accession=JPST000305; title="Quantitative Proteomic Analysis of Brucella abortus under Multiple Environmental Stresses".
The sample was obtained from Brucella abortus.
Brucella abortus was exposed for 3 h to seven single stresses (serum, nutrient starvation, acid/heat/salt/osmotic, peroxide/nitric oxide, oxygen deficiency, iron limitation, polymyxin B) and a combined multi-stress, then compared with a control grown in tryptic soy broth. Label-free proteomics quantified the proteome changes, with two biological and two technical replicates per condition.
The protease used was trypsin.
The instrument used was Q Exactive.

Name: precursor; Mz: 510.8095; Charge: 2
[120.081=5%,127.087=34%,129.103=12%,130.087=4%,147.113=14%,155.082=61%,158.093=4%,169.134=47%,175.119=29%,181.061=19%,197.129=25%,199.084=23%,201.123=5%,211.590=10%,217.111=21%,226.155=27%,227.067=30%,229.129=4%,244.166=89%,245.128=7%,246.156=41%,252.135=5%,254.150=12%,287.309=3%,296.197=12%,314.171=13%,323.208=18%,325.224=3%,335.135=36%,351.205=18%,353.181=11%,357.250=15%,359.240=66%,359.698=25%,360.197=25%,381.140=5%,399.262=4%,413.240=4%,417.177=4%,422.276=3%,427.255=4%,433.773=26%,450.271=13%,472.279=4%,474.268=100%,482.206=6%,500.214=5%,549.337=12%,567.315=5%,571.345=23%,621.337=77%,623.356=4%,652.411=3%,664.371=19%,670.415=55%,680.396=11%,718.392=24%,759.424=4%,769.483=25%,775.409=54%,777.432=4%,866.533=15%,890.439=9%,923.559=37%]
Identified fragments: y1+ +K 147.113 | y2+ +P 244.166 | y3+ +I 357.250 | y4+ +D 472.279 | y5+ +V 571.345 | y6+ +V 670.415 | y7+ +V 769.483 | y8+ +P 866.533 | y8++ 433.773 | y9+ +G 923.559 | b2+ +PG 155.082 | b3+ +P 252.135 | b4+ +V 351.205 | b5+ +V 450.271 | b6+ +V 549.337 | b7+ +D 664.371 | y1-H2O+ 129.103 | y1-NH3+ 130.087 | y2-H2O+ 226.155 | y6-H2O+ 652.411 | a2+ 127.087 | a4+ 323.208 | a5+ 422.276 | internal GPV 254.150 | internal PVV 296.197 | internal VVD 314.171 | internal VVVD 413.240 | internal VVDI 427.255
Top hit: PGPVVVDIPK, probability 0.99
Molecular formula: C48H81N11O13; Precursor mass error: +2.9 ppm; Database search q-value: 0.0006; From protein: Acetolactate synthase (ilvB, Q57CB8); Protein positions: 174-183; Residues whose order the peaks leave open: none